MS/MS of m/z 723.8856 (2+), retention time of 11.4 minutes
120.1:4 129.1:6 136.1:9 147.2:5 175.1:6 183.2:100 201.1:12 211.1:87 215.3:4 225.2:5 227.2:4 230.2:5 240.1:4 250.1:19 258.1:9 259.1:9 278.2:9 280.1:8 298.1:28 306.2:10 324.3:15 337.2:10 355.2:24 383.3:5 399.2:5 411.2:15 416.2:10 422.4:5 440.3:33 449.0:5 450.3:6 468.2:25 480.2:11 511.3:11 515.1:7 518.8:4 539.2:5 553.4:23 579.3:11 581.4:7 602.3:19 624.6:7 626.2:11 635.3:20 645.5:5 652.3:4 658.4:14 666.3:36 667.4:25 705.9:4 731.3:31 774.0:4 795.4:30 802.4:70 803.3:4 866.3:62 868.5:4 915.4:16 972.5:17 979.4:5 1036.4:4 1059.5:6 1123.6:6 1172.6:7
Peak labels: y1+ 175.1 | y4+ 480.2 | y5+ 579.3 | y6+ 666.3 | y7+ 795.4 | y8+ 866.3 | y9+ 979.4 | y10+ 1036.4 | y10++ 518.8 | y11+ 1123.6 | b2+ 211.1 | b3+ 324.3 | b4+ 411.2 | b5+ 468.2 | b6+ 581.4 | b7+ 652.3 | b9+ 868.5 | y2-H2O+ 258.1 | y2-NH3+ 259.1 | y13-H2O++ 658.4 | b3-H2O+ 306.2 | b5-H2O+ 450.3 | a2+ 183.2 | a4+ 383.3 | a5+ 440.3 | a6+ 553.4
First choice: LPLSGLAESVGM(+15.99)TR, 99%
Precursor error: +1.3 ppm
Bond coverage: 10 of 13
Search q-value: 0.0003
Order not shown by the fragments: L1-P2, G11-T13

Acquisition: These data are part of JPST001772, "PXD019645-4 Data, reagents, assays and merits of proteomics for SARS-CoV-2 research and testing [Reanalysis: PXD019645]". Digested with trypsin. Measurements were performed with Orbitrap Fusion Lumos as the instrument. Low-resolution MS/MS; allow 0.5 m/z on fragment masses.